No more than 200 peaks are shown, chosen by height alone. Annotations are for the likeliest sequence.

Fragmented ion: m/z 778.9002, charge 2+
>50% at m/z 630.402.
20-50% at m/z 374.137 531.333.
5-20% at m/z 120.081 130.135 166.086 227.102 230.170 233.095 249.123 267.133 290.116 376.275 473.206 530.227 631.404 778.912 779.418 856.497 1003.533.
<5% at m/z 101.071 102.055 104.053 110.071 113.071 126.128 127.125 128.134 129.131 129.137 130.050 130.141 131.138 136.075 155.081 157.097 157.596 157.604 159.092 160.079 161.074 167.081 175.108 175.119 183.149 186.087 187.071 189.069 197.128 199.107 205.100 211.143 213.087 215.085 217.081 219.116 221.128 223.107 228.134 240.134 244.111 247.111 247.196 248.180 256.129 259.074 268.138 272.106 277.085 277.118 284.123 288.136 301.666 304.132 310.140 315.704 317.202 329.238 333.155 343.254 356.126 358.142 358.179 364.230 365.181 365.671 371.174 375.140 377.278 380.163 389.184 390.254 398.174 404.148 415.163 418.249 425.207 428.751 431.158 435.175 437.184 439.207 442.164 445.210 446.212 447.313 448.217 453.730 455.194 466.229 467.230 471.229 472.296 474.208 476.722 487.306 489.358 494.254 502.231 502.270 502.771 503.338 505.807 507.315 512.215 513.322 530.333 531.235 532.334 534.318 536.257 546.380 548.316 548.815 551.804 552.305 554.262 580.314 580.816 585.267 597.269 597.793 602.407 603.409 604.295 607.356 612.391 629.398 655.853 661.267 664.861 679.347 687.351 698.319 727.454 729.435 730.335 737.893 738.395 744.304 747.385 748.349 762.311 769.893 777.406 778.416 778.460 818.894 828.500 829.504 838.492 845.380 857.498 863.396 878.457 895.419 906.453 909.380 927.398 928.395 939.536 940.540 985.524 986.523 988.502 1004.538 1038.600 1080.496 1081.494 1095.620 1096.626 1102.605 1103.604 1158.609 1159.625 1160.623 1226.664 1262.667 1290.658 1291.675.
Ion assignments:
- 166.09: y1 +F
- 267.13: y2 +T
- 398.17: y3 +M
- 455.19: y4 +G
- 554.26: y5 +V
- 927.40: y8 +PEM[Oxidation]
- 317.20: b1 +[TMT6plex]-S
- 418.25: b2 +T
- 531.33: b3 +I
- 630.40: b4 +V
- 727.45: b5 +P
- 856.50: b6 +E
- 1003.53: b7 +M[Oxidation]
- 1102.61: b8 +V
- 1159.63: b9 +G
- 1290.66: b10 +M
- 249.12: y2-H2O
- 380.16: y3-H2O
- 437.18: y4-H2O
- 536.26: y5-H2O
- 863.40: y8-CH4SO
- 909.38: y8-H2O
- 513.32: b3-H2O
- 612.39: b4-H2O
- 838.49: b6-H2O
- 939.54: b7-CH4SO
- 985.52: b7-H2O
- 1038.60: b8-CH4SO
- 1095.62: b9-CH4SO
- 1226.66: b10-CH4SO
- 390.25: a2
- 503.34: a3
- 602.41: a4
- 828.50: a6
- 1262.67: a10
- 769.89: p-H2O²⁺
- 157.10: internal VG
- 161.07: internal GM-CO
- 189.07: internal GM
- 197.13: internal VP
- 199.11: internal PE-CO
- 205.10: internal MT-CO
- 215.09: internal MT-H2O
- 219.12: internal M[Oxidation]V-CO
- 227.10: internal PE
- 233.10: internal MT
- 247.11: internal M[Oxidation]V
- 259.07: internal EM[Oxidation]-H2O
- 272.11: internal GMT-H2O
- 277.09: internal EM[Oxidation]
- 288.14: internal VGM
- 290.12: internal GMT
- 304.13: internal M[Oxidation]VG
- 356.13: internal PEM[Oxidation]-H2O
- 374.14: internal PEM[Oxidation]
- 389.18: internal VGMT
- 435.18: internal M[Oxidation]VGM
- 473.21: internal VPEM[Oxidation]
- 530.23: internal PEM[Oxidation]VG
- 661.27: internal PEM[Oxidation]VGM
- 102.06: E immonium
- 104.05: M immonium
- 120.08: F immonium
- 230.17: whole tag
- 126.13: reporter ion
- 127.13: reporter ion
- 128.13: reporter ion
- 129.13: reporter ion
- 129.14: reporter ion
- 130.14: reporter ion
- 130.14: reporter ion
- 131.14: reporter ion
- 268.14: y2 isotope
- 375.14: internal PEM[Oxidation] isotope
- 474.21: internal VPEM[Oxidation] isotope
- 531.24: internal PEM[Oxidation]VG isotope
- 532.33: b3 isotope
- 603.41: a4 isotope
- 631.40: b4 isotope
- 829.50: a6 isotope
- 857.50: b6 isotope
- 928.40: y8 isotope
- 940.54: b7-CH4SO isotope
- 986.52: b7-H2O isotope
- 1004.54: b7 isotope
- 1096.63: b9-CH4SO isotope
- 1103.60: b8 isotope
- 1160.62: b9 isotope
Peptide: [TMT6plex]-STIVPEM[Oxidation]VGMTF [confident, 99%]
Molecular formula: C66[13C]4H114N13[15N]O21S2
Monoisotopic mass: 1555.7829 Da
Precursor error: +1.9 ppm
Bond coverage: 11 of 11
Protein match: Small ribosomal subunit protein uS19 (rpsS, A0A6P1ZCM3)
Protein's organism: Oceanidesulfovibrio marinus
Precursor neutral mass: 1555.786 Da
Termini: one end was not made by the enzyme
Residues the ladder does not order: none

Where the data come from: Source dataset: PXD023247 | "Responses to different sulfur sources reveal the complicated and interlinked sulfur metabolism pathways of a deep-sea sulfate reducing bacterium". The sample was sourced from Oceanidesulfovibrio marinus. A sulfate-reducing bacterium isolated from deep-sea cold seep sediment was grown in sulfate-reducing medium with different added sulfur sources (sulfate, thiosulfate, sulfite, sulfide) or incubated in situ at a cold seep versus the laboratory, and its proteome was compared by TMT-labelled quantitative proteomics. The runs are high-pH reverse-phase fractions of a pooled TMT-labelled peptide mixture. Sample conditions: run type: fraction series; strain: CS1; material: cells. The protease here was trypsin. Fragmentation by HCD; spectra measured on Q Exactive Plus.